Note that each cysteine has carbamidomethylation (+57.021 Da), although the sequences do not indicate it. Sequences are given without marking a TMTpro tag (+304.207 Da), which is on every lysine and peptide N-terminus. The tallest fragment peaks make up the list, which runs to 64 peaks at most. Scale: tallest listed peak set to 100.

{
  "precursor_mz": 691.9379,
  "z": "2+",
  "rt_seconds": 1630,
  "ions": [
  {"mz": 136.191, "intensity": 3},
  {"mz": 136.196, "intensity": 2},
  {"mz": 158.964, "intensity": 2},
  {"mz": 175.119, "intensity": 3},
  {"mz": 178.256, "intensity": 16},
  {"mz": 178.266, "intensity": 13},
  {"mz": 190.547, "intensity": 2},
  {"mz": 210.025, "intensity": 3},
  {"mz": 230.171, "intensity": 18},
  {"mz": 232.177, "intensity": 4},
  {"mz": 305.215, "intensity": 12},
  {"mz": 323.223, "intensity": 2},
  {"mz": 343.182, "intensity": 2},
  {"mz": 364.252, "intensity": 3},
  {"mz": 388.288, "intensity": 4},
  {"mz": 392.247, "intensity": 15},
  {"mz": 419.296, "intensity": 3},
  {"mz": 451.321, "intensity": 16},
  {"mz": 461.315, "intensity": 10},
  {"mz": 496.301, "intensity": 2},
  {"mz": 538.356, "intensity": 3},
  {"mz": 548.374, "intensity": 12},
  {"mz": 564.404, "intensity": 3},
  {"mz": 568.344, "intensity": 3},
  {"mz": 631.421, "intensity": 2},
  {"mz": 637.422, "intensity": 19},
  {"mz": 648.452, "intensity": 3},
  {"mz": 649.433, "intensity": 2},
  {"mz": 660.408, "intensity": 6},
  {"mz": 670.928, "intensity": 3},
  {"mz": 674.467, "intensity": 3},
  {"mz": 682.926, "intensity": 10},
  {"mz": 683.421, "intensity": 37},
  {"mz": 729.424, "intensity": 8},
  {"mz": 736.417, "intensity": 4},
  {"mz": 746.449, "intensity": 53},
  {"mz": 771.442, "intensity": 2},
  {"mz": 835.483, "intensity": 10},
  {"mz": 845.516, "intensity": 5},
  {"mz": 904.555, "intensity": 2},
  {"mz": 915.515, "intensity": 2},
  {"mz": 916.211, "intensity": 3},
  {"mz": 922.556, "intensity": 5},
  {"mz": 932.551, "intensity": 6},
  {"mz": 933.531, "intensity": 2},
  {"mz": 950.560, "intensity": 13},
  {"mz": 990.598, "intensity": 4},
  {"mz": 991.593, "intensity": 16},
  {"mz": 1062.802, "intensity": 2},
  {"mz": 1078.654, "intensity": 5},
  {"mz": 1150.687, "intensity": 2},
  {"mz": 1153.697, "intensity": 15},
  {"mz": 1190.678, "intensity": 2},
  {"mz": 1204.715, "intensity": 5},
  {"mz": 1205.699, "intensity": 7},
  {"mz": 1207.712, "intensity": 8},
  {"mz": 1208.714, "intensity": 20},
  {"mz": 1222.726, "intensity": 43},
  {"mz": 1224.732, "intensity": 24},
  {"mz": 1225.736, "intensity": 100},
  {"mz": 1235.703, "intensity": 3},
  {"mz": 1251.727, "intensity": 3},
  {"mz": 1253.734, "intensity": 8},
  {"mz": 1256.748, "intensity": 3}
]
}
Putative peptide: RGLDVSK
Estimated confidence: 50%
Other contenders: RGIDVSK (confidence 50%)
Precursor neutral mass: 1381.861 Da
Peak labels, taking the likeliest candidate: intact tag (305.215), y1 (451.321), b1 (461.315), y2 (538.356), b3 (631.421), y3 (637.422), precursor-H2O²⁺ (682.926), precursor-NH3²⁺ (683.421), b4-NH3 (729.424), b4 (746.449), b5 (845.516), a6 (904.555), b6-NH3 (915.515), y6 (922.556), b6 (932.551)

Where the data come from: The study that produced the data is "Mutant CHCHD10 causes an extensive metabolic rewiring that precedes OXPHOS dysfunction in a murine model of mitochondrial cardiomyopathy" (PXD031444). organism=Mus musculus. Experimental condition: material: heart. Digestion protease: trypsin. Data were collected with HCD fragmentation on Orbitrap Fusion Lumos.